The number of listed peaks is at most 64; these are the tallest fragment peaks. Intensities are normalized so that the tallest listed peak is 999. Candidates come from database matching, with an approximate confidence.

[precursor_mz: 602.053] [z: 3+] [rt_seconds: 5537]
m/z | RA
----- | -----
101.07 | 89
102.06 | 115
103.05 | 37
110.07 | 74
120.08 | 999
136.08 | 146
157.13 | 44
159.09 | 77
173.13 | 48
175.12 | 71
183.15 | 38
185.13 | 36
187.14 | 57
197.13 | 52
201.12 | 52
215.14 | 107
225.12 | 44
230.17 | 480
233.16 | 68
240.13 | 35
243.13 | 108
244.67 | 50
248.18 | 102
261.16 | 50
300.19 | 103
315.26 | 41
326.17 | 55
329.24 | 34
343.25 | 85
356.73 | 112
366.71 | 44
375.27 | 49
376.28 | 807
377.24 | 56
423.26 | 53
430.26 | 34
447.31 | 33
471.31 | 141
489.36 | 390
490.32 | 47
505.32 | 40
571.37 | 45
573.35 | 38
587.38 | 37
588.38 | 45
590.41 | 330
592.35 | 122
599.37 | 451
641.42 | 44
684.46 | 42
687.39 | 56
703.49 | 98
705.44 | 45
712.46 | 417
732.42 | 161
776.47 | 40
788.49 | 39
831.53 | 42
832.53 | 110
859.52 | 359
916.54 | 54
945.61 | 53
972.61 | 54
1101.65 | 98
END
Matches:
1. [TMT6plex]-LQQLFIELTLK[TMT6plex] - 60%
2. [TMT6plex]-LQQIFIELTLK[TMT6plex] - 25%
Mass alone cannot separate the I and L versions.
Observed mass: 1803.137 Da
Assigned peaks (best match):
376.28: y1 +K[TMT6plex]
489.36: y2 +L
590.41: y3 +T
703.49: y4 +L
832.53: y5 +E
945.61: y6 +I
343.25: b1 +[TMT6plex]-L
471.31: b2 +Q
599.37: b3 +Q
712.46: b4 +L
859.52: b5 +F
972.61: b6 +I
1101.65: b7 +E
315.26: a1
571.37: a3
684.46: a4
831.53: a5
187.14: LT-CO internal
197.13: LT-H2O internal
215.14: LT internal
225.12: IE-H2O internal
233.16: LF-CO internal
243.13: IE internal
261.16: LF internal
101.07: Imm-Q
102.06: Imm-E
120.08: Imm-F
230.17: cleaved tag

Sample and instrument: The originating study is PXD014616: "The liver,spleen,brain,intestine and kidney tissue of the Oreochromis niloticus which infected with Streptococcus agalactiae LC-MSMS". organism=Oreochromis niloticus niloticus. The proteins had been digested by trypsin. MS instrument: Q Exactive | fragmentation: HCD.